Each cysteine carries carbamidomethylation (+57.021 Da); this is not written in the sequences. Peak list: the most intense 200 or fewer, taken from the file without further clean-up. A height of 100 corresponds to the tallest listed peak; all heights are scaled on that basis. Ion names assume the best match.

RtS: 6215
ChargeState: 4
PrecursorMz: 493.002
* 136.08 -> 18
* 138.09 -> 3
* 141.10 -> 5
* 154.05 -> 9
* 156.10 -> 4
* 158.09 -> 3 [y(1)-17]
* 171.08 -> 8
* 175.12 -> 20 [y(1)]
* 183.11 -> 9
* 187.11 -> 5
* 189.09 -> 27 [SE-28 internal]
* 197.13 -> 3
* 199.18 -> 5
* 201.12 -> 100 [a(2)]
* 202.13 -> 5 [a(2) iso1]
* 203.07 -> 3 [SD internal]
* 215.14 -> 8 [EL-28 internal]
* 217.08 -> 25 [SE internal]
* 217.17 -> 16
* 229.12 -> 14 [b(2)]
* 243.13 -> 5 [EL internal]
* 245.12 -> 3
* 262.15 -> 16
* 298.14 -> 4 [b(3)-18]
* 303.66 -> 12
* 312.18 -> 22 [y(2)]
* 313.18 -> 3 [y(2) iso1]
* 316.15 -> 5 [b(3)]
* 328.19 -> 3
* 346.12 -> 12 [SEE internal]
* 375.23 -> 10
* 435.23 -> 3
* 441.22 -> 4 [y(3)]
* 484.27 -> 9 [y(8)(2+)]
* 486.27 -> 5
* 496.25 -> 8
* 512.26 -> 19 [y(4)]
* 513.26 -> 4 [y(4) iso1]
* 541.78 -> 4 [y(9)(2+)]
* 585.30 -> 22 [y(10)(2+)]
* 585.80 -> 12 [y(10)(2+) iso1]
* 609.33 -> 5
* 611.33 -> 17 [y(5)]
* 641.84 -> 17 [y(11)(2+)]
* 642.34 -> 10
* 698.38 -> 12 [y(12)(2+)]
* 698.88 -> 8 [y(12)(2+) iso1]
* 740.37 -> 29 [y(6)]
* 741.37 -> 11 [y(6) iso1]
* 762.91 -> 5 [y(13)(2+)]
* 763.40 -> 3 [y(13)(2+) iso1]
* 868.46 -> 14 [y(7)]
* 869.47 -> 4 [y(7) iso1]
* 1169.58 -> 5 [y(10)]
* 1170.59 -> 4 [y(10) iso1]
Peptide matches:
1. DLSEELLSDVKEVAEHR (0.99)
PTMs: none
Elemental formula: C83H137N23O32
Calculated mass: 1967.9800 Da
Share of listed intensity explained: 74%
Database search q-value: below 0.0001
From protein: Anthranilate synthase component 1 (trpE, A0AAX1K1B5)
Neutral mass: 1967.979 Da

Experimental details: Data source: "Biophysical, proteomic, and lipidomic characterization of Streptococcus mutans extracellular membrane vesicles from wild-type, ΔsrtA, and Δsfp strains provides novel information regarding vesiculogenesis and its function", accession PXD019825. Sample origin: Streptococcus mutans serotype C. Experimental condition: material: cytoplasmic membrane; medium: Terleckyj defined medium; genotype: wild type. Peptides were generated by digestion with trypsin. These spectra were measured on Q Exactive HF.